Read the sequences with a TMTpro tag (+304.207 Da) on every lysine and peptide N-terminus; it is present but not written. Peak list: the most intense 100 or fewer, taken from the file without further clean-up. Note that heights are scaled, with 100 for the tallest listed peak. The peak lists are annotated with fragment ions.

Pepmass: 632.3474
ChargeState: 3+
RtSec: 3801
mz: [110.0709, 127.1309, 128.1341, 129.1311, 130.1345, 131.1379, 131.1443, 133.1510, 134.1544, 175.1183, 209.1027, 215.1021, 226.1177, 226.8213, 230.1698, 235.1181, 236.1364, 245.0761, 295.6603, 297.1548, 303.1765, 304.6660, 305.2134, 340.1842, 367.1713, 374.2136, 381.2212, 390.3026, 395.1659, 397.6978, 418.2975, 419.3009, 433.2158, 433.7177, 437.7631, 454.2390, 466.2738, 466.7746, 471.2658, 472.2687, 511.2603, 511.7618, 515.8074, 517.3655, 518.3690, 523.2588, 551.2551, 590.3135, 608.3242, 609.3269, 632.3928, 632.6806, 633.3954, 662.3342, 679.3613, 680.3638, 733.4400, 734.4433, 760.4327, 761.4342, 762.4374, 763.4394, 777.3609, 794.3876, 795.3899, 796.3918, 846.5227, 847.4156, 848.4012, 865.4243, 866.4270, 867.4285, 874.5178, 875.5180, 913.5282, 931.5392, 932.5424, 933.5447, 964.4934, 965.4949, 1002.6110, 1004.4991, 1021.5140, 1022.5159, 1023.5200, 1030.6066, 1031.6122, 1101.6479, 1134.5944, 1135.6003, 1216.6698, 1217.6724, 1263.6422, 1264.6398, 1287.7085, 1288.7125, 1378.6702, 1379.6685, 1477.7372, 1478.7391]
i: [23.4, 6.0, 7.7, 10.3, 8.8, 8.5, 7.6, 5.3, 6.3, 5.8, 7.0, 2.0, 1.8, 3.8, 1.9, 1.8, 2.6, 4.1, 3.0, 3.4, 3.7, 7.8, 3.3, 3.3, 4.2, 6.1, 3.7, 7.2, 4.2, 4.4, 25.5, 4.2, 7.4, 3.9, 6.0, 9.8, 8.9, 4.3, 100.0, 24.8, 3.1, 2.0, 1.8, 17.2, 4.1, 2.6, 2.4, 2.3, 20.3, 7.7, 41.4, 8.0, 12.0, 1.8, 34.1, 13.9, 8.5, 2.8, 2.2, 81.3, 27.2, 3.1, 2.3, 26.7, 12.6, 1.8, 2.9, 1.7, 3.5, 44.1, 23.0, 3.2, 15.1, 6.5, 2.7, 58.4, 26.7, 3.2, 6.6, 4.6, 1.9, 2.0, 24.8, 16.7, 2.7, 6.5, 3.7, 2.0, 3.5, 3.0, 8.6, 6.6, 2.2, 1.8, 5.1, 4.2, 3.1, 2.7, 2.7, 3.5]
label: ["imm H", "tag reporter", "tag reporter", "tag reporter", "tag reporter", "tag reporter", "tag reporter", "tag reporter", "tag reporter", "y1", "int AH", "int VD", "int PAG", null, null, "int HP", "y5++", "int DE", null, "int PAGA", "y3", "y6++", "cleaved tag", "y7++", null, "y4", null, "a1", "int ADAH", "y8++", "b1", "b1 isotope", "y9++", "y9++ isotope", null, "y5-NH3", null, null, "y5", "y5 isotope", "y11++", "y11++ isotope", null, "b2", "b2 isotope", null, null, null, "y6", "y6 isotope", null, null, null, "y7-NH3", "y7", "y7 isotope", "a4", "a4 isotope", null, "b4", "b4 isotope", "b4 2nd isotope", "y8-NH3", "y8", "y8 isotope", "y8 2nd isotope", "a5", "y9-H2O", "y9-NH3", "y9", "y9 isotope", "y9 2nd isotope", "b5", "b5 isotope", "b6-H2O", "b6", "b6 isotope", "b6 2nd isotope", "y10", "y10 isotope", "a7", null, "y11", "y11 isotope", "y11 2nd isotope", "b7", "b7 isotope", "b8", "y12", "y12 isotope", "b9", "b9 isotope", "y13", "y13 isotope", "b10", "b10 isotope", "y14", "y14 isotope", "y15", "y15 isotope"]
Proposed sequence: IVDELGVADAHPAGAR (99%)
Chemical formula: C76[13C]7H136N22[15N]2O26 | Calculated mass: 1894.0233 Da | Error: -1.6 ppm | Explained intensity: 89% | Bonds covered: 14 of 15 | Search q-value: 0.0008 | Protein's organism: Bdellovibrio bacteriovorus | Order not fixed by the main ion series: G14-A15

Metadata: Protease: trypsin. Recorded on Orbitrap Fusion Lumos.